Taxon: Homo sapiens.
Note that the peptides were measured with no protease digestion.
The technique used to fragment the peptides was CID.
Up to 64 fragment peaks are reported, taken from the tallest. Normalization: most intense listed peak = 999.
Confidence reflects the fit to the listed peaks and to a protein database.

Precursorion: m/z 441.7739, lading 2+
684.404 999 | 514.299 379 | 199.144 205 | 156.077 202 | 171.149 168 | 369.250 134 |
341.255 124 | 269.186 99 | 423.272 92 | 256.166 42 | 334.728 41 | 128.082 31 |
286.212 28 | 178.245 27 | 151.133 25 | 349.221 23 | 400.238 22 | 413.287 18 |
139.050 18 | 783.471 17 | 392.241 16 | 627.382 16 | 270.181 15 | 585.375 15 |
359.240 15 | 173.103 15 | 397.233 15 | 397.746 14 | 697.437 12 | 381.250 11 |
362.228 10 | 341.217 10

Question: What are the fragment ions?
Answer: {"171.149": "a2", "199.144": "b2", "256.166": "b3", "270.181": "internal VGL", "341.255": "a4", "369.250": "b4", "392.241": "y8(2+)", "514.299": "y5", "627.382": "y6", "684.404": "y7", "783.471": "y8"}

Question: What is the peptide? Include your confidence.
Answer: {"VVGLPNVGK": "high"}

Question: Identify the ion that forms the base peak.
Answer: m/z 684.404, ion y7, the last 7 residues (GLPNVGK), charge 1+.

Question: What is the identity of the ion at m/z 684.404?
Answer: What appears at m/z 684.404 is y7, namely the last 7 residues (GLPNVGK), charge 1+.